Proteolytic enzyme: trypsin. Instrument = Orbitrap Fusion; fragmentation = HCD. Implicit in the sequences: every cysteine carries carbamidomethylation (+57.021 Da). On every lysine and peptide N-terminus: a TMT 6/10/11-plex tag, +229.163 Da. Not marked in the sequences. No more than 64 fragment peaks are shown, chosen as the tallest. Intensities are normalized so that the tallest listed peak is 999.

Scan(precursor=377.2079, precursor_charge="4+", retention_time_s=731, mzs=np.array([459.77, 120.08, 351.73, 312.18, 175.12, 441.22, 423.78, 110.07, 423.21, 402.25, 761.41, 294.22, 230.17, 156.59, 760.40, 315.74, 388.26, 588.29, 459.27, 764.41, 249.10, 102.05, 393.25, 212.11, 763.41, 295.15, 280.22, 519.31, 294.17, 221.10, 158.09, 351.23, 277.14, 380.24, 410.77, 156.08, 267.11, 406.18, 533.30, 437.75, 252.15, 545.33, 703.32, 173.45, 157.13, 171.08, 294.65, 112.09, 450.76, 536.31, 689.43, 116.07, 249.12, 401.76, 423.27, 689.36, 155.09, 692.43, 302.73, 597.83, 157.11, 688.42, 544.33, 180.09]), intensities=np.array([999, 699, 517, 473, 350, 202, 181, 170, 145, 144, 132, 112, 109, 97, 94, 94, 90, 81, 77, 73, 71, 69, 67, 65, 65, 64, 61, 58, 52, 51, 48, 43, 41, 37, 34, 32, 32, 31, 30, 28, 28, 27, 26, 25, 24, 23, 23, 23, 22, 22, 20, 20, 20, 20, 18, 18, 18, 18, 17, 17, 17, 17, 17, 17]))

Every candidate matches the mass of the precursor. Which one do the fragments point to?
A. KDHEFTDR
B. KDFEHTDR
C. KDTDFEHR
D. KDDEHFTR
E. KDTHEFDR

Choice C (KDTDFEHR). Match counts for b and y ions: 3 for A, 3 for B, 13 for C, 3 for D and 5 for E.

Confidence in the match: very strong
Matched peaks:
mz,ion
102.05,Imm-E
110.07,Imm-H
112.09,Imm-R-NH3
120.08,Imm-F
156.59,y2 2+
157.11,y1-H2O
158.09,y1-NH3
175.12,y1
212.11,y3-H2O 2+
230.17,intact tag
249.10,internal EH-H2O
267.11,internal EH
294.17,y2-H2O
294.22,b1 2+
294.65,y4 2+
295.15,y2-NH3
312.18,y2
351.73,b2 2+
393.25,b3-H2O 2+
402.25,b3 2+
423.21,y3-H2O
441.22,y3
450.76,b4-H2O 2+
459.77,b4 2+
533.30,b5 2+
588.29,y4
597.83,b6 2+
703.32,y5